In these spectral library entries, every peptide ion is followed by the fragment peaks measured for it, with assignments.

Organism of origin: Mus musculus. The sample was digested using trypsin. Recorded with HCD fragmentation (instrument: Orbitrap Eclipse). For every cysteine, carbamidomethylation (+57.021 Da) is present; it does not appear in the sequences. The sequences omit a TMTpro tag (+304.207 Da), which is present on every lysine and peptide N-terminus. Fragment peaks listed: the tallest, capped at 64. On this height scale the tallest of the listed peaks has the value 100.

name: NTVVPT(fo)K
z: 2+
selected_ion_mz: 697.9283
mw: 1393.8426
ms2:
  - MZ: 110.071
    rel: 6
  - MZ: 169.097
    rel: 5
  - MZ: 175.119
    rel: 12
  - MZ: 181.594
    rel: 7
  - MZ: 181.601
    rel: 12
  - MZ: 205.064
    rel: 5
  - MZ: 209.095
    rel: 10
  - MZ: 230.170
    rel: 28
  - MZ: 232.177
    rel: 6
  - MZ: 233.180
    rel: 13
  - MZ: 240.134
    rel: 5
  - MZ: 305.214
    rel: 20
    assignment: "intact tag"
  - MZ: 318.184
    rel: 16
  - MZ: 323.225
    rel: 3
  - MZ: 375.235
    rel: 3
  - MZ: 376.252
    rel: 4
  - MZ: 376.288
    rel: 4
  - MZ: 387.206
    rel: 6
  - MZ: 388.288
    rel: 8
  - MZ: 404.283
    rel: 8
  - MZ: 419.257
    rel: 26
    assignment: "b1+"
  - MZ: 427.264
    rel: 4
  - MZ: 427.296
    rel: 7
  - MZ: 427.765
    rel: 5
  - MZ: 451.320
    rel: 23
    assignment: "y1+"
  - MZ: 452.283
    rel: 4
  - MZ: 476.278
    rel: 5
  - MZ: 492.309
    rel: 9
    assignment: "a2+"
  - MZ: 502.294
    rel: 5
    assignment: "b2-H2O+"
  - MZ: 508.341
    rel: 7
  - MZ: 517.278
    rel: 5
  - MZ: 520.305
    rel: 42
    assignment: "b2+"
  - MZ: 530.227
    rel: 14
  - MZ: 534.356
    rel: 3
  - MZ: 540.288
    rel: 4
  - MZ: 548.238
    rel: 10
  - MZ: 562.351
    rel: 20
    assignment: "y2-H2O+"
  - MZ: 575.347
    rel: 6
  - MZ: 580.362
    rel: 3
    assignment: "y2+"
  - MZ: 591.378
    rel: 22
    assignment: "a3+"
  - MZ: 601.362
    rel: 13
    assignment: "b3-H2O+"
  - MZ: 619.373
    rel: 83
    assignment: "b3+"
  - MZ: 631.409
    rel: 17
  - MZ: 664.906
    rel: 5
  - MZ: 665.886
    rel: 11
  - MZ: 674.924
    rel: 6
  - MZ: 675.901
    rel: 8
  - MZ: 676.412
    rel: 3
  - MZ: 677.415
    rel: 100
    assignment: "y3+"
  - MZ: 688.917
    rel: 4
    assignment: "parent-H2O++"
  - MZ: 689.414
    rel: 5
    assignment: "parent-NH3++"
  - MZ: 690.446
    rel: 11
    assignment: "a4+"
  - MZ: 718.441
    rel: 77
    assignment: "b4+"
  - MZ: 734.436
    rel: 23
  - MZ: 748.454
    rel: 5
  - MZ: 776.483
    rel: 26
    assignment: "y4+"
  - MZ: 875.550
    rel: 4
    assignment: "y5+"
  - MZ: 976.600
    rel: 4
    assignment: "y6+"
  - MZ: 1170.635
    rel: 4
  - MZ: 1175.650
    rel: 4
  - MZ: 1233.707
    rel: 6
  - MZ: 1234.707
    rel: 11
  - MZ: 1237.720
    rel: 8
  - MZ: 1239.729
    rel: 9
Probability correct: 90%